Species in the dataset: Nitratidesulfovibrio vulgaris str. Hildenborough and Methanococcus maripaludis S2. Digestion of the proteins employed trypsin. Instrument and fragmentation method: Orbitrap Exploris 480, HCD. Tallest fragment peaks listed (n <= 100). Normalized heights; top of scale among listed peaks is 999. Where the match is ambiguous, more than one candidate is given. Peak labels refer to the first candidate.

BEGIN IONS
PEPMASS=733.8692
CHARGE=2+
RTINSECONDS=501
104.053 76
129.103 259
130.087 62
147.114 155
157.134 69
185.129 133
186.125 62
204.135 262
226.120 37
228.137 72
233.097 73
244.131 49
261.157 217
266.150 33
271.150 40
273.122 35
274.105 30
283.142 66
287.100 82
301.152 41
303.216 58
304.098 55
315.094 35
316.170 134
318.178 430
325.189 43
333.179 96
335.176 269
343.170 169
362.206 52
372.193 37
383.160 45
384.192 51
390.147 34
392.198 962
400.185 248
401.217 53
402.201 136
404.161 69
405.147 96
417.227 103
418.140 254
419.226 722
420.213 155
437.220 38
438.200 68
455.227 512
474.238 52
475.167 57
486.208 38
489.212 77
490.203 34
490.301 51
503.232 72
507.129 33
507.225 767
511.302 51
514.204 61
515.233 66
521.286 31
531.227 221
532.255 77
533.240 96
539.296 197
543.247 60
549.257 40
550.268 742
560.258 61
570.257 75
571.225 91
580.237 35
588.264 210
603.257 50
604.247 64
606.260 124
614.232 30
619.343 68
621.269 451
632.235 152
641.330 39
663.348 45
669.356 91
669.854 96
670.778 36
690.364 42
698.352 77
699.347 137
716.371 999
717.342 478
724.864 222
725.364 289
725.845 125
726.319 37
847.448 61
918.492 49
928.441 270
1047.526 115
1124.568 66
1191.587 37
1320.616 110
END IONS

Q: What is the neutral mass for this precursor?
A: Taking the proton mass 1.00728 off the m/z and then multiplying by 2 gives 1465.724 Da.

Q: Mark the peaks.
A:
ion	m/z
y(1)-H2O	129.103
y(1)-NH3	130.087
y(1)	147.114
internal ESG	274.105
internal PNA	283.142
y(3)	333.179
b(3)	343.170
y(4)-H2O	402.201
y(4)	420.213
a(5)	511.302
b(5)-H2O	521.286
b(5)	539.296
y(5)	549.257
y(6)-NH3	603.257
y(13) 2+	669.356
y(13) 2+ iso1	669.854
b(7)-NH3	716.371
precursor-H2O 2+	724.864
precursor-NH3 2+	725.364
b(8)	847.448
b(9)	918.492
y(9)	928.441
b(10)	1047.526
y(11)	1124.568
b(12)	1191.587
b(13)	1320.616

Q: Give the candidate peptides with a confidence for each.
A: EGRPVPPNAESGEK
Posterior probability: 98%